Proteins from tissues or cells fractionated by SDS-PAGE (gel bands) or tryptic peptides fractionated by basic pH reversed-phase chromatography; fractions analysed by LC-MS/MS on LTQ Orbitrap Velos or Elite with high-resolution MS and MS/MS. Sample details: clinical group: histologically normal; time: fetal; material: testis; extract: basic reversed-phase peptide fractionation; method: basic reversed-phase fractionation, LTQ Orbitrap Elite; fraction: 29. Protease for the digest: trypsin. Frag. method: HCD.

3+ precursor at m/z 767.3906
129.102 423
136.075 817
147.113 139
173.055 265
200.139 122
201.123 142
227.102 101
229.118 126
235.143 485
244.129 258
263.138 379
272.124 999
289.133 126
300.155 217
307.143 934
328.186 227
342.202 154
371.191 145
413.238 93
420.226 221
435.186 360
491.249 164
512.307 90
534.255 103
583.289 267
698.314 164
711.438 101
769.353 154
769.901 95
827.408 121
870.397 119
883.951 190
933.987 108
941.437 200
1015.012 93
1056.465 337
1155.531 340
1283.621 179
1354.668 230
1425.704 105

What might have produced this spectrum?
DGVYVLDLAAKVDATADYIC(cam)K
Certainty: 99%
Runners-up: nothing close

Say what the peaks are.
129.10  y1-H2O
136.08  imm. Y
147.11  y1
173.06  b2
200.14  int(AK)
201.12  int(LD-CO)
229.12  int(LD)
235.14  int(VY-CO)
244.13  a3
263.14  int(VY)
272.12  b3
289.13  y2-H2O
300.16  int(DLA)
307.14  y2
328.19  int(VLD)
342.20  int(LDL)
371.19  int(DLAA)
413.24  int(LDLA)
420.23  y3
435.19  b4
491.25  int(YVLD)
534.26  b5
583.29  y4
698.31  y5
769.35  y6
769.90  y14²⁺
827.41  y15²⁺
870.40  y7
883.95  y16²⁺
941.44  y8
1015.01  y18²⁺
1056.47  y9
1155.53  y10
1283.62  y11
1354.67  y12
1425.70  y13

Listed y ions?
y1, y2, y3, y4, y5, y6, y7, y8, y9, y10, y11, y12, y13, y14, y15, y16 and y18.

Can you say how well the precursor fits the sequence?
From the calculated m/z, 767.3875, an error of +4.1 ppm follows.

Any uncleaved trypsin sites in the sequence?
It contains 1, located after K11.